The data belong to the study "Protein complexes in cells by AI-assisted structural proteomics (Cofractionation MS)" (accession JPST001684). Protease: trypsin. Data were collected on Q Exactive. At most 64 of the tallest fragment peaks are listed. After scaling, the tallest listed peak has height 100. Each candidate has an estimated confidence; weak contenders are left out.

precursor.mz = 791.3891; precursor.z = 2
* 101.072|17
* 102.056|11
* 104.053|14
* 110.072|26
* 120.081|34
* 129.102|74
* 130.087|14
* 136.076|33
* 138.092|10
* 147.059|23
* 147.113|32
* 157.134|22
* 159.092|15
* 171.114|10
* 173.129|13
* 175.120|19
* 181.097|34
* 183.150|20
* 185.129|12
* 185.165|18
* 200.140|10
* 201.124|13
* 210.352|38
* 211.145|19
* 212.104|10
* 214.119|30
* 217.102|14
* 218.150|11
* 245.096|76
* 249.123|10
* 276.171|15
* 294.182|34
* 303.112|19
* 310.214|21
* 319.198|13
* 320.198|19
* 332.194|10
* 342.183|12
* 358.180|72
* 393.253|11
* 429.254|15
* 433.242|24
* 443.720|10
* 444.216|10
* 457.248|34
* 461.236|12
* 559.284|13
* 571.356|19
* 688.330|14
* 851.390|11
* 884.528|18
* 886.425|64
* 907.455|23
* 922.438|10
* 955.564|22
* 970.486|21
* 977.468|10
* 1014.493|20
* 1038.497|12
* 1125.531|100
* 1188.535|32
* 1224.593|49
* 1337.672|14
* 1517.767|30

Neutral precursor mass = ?
1580.764 Da. Working: subtract the proton mass 1.00728 from the m/z, then multiply by 2.

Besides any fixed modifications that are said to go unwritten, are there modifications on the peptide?
Yes, the peptide carries oxidation on M1.

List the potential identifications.
M[Oxidation]PLVSMTEMLNTAK
Match probability: 0.99

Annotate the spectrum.
imm. E 102.06 | imm. M 104.05 | y1-H2O 129.10 | y1-NH3 130.09 | y1 147.11 | b2-CH4SO 181.10 | y2-H2O 200.14 | y2-NH3 201.12 | a2 217.10 | y2 218.15 | b2 245.10 | b3-CH4SO 294.18 | int(PLV) 310.21 | y3 319.20 | b3 358.18 | b4-CH4SO 393.25 | a4 429.25 | y4 433.24 | b4 457.25 | y8 907.46 | y9 1038.50 | y10 1125.53 | y11 1224.59 | y12 1337.67

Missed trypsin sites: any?
No missed cleavages.